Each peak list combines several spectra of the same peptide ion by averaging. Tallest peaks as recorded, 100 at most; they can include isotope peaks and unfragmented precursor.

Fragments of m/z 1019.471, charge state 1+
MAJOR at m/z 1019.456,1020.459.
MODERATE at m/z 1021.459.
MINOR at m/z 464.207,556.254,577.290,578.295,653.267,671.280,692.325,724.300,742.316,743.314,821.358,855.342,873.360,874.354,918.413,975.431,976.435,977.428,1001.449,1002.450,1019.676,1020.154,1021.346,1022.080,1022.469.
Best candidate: TPEDLDAMK
Estimated probability: 99%
Mods: none
Monoisotopic mass: 1018.4641 Da
Cleavages seen: 8 of 8
Stretches of unproven order: none
Labelled peaks:
464.207	y4
556.254	b5
577.290	y5
578.295	y5 iso1
653.267	b6-H2O
671.280	b6
692.325	y6
724.300	b7-H2O
742.316	b7
743.314	b7 iso1
821.358	y7
855.342	b8-H2O
873.360	b8
874.354	b8 iso1
918.413	y8
1001.449	precursor-H2O
1002.450	precursor-H2O iso1
1019.456	precursor
1020.459	precursor iso1
1021.459	precursor iso2
1022.469	precursor iso3

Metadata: Species sampled: Zea mays. These are CID spectra.